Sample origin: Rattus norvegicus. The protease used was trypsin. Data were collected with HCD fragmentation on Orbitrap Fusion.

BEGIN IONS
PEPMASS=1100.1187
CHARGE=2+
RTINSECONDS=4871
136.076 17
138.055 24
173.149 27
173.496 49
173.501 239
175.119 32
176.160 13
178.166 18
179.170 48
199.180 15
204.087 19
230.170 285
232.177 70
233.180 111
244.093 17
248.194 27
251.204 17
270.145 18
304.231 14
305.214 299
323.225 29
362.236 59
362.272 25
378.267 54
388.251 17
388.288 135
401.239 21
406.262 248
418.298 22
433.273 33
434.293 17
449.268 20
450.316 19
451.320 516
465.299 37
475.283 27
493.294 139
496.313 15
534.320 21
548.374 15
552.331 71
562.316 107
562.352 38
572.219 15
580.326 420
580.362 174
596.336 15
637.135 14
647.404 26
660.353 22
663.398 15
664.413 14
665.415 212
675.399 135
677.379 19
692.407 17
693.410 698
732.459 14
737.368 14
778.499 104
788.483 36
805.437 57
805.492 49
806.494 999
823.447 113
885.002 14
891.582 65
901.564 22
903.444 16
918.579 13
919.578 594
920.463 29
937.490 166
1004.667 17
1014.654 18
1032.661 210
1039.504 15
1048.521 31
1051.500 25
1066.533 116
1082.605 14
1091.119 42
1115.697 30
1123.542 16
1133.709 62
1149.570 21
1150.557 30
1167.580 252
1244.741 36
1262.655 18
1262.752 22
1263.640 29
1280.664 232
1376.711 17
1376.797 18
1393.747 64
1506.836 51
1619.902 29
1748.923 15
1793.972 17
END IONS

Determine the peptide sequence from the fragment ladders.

With m/z 1100.1187 and charge 2+, the precursor has a neutral mass of 2198.223 Da.

For the y series, read from the C-terminus and start from water plus a proton (19.018):
y1 451.320: +432.302 = K(+304.21)
y2 580.362: +129.042 = E
y4 823.447: +243.085 = a mass that would fit D + Q, or E + N, or G + W
y5 937.490: +114.043 = N
y6 1066.533: +129.043 = E
y7 1167.580: +101.047 = T
y8 1280.664: +113.084 = L/I
y9 1393.747: +113.083 = L/I
y10 1506.836: +113.089 = L/I
y(n) 1793.972: +287.136 = a mass that would fit M + R, or T + W
Remainder from the last y ion to MH+: 405.26 = T with the terminal +304.21

Reading from the N-terminal end, the b series starts at a proton (1.007):
b1 406.262: +405.255 = T with the terminal +304.21
b2 493.294: +87.032 = S
b3 580.326: +87.032 = S
b4 693.410: +113.084 = L/I
b5 806.494: +113.084 = L/I
b6 919.578: +113.084 = L/I
b7 1032.661: +113.083 = L/I
b8 1133.709: +101.048 = T
b9 1262.752: +129.043 = E
b10 1376.797: +114.045 = N
b(n) 1748.923: +372.126 = residues not identified by this step
Remainder from the last b ion to MH+ minus water: 432.30 = K(+304.21)

Together the steps give (tmtpro)-TSSLLLLTEN<243.085>EK(tmtpro), with each open stretch written as its mass. Read L as L or I.

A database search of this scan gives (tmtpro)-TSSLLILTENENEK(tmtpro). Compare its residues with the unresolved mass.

The gap of 243.085 is EN, calculated 243.086.
Its calculated mass is 2198.229 Da, and the precursor gives 2198.223.

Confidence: very strong
Ions assigned: 806.494 [b5], 693.410 [b4], 919.578 [b6], 451.320 [y1], 580.326 [b3], 305.214 [whole tag], 1167.580 [y7], 406.262 [b1], 1280.664 [y8], 665.415 [a4], 1032.661 [b7], 580.362 [y2], 937.490 [y5], 493.294 [b2], 675.399 [b4-18], 1066.533 [y6], 823.447 [y4], 562.316 [b3-18], 778.499 [a5], 552.331 [a3], 891.582 [a6], 1393.747 [y9], 1133.709 [b8], 805.437 [y4-18], 378.267 [a1], 1506.836 [y10], 1091.119 [parent-18^2], 562.352 [y2-18], 465.299 [a2], 1244.741 [b9-18], 788.483 [b5-18], 1048.521 [y6-18], 1150.557 [y7-17], 1115.697 [b8-18], 1263.640 [y8-17], 920.463 [y5-17], 475.283 [b2-18], 901.564 [b6-18], 1262.752 [b9], 401.239 [SSLL internal], 1149.570 [y7-18], 677.379 [y3-17], 1262.655 [y8-18], 1376.797 [b10], 1014.654 [b7-18], 434.293 [y1-17], 244.093 [EN internal], 1376.711 [y9-17], 1004.667 [a7], 1793.972 [y13], 1748.923 [b13]